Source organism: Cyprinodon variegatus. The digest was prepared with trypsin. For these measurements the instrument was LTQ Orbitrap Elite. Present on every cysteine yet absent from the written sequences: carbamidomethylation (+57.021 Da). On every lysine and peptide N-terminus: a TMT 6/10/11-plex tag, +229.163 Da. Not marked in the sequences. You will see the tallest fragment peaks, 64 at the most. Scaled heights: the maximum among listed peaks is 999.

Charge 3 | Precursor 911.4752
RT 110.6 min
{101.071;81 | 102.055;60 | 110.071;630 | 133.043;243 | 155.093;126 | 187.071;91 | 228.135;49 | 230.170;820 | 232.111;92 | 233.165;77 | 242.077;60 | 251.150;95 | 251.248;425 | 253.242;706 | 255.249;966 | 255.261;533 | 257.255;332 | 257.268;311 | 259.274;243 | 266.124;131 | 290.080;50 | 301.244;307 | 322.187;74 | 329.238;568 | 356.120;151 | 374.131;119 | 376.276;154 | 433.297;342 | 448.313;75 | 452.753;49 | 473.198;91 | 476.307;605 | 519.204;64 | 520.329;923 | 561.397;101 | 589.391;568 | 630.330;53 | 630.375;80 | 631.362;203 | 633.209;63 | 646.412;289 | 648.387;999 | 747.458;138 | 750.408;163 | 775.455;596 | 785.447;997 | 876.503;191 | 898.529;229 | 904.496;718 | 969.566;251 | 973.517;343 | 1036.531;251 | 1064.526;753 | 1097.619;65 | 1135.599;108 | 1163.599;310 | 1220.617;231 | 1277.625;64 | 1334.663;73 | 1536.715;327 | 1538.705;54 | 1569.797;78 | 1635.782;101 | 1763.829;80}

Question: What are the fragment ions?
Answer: y4 at 648.387, y5 at 785.447, y3 at 520.329, cleaved tag at 230.170, b7 at 1064.526, b6 at 904.496, H immonium at 110.071, b2 at 476.307, b5 at 775.455, b1 at 329.238, b3 at 589.391, y2 at 433.297, b13 at 1536.715, b8 at 1163.599, a1 at 301.244, b4 at 646.412, y7 at 969.566, a7 at 1036.531, C(cam) immonium at 133.043, b9 at 1220.617, y6 at 898.529, y4-NH3 at 631.362, a6 at 876.503, y1 at 376.276, a5 at 747.458, internal HQ at 266.124, a8 at 1135.599, b14 at 1635.782, a3 at 561.397, internal LH at 251.150, internal GE at 187.071, Q immonium at 101.071, y4-H2O at 630.375, a2 at 448.313, internal ALH at 322.187, b11 at 1334.663, y8 at 1097.619, E immonium at 102.055, internal EC at 290.080, internal VQ at 228.135

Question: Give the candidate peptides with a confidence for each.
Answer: VFIGEECVGGGSDVQALHQSGK
Est. probability: 0.99

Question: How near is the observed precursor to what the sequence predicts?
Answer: Using the theoretical m/z of 911.4741, one obtains an error of +1.2 ppm.

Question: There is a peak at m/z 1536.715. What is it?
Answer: It is b13 at m/z 1536.715: the first 13 residues (VFIGEECVGGGSD), charge 1+.

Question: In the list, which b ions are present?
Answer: b1, b2, b3, b4, b5, b6, b7, b8, b9, b11, b13 and b14.

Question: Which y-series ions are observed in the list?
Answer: y1, y2, y3, y4, y5, y6, y7 and y8.